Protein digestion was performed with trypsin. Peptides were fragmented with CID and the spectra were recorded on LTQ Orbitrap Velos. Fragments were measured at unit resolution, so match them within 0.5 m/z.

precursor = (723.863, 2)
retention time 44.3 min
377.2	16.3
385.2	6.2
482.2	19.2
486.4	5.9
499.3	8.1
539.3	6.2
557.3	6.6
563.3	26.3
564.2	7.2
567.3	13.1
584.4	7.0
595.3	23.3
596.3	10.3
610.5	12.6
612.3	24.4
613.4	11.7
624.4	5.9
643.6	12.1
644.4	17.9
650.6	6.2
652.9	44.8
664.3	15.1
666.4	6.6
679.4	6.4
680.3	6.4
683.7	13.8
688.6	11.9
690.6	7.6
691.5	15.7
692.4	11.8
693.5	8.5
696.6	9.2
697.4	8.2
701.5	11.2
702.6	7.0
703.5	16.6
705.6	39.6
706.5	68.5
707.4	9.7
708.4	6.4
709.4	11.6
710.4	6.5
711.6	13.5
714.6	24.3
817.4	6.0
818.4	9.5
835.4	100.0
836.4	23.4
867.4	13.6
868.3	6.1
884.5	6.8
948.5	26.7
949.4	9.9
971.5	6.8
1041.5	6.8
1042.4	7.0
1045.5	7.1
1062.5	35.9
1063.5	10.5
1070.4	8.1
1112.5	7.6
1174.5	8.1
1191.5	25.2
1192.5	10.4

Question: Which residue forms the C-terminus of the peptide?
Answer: Lysine, K.

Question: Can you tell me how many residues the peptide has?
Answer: The peptide is 13 residues long.

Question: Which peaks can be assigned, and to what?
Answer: 835.4 -> y7; 652.9 -> y11++; 1062.5 -> y9; 948.5 -> y8; 563.3 -> y4; 1191.5 -> y10; 612.3 -> b6; 836.4 -> y7 13C; 595.3 -> b6-NH3; 482.2 -> b5-NH3; 377.2 -> y3; 664.3 -> y5; 867.4 -> b9-NH3; 688.6 -> y12++; 613.4 -> b6 13C; 709.4 -> b7-NH3; 1063.5 -> y9 13C; 1192.5 -> y10 13C; 949.4 -> y8 13C; 1070.4 -> b10; 1174.5 -> y10-NH3; 499.3 -> b5; 564.2 -> y4 13C; 1045.5 -> y9-NH3; 584.4 -> a6; 884.5 -> b9; 710.4 -> b7-NH3 13C; 679.4 -> y12-H2O++; 385.2 -> b4; 868.3 -> b9-NH3 13C; 817.4 -> y7-H2O

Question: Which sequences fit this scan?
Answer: AAIENLNGTWTEK
P(correct): 0.99

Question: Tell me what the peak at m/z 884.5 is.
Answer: The signal at m/z 884.5 corresponds to b9, namely the first 9 residues (AAIENLNGT), charge 1+.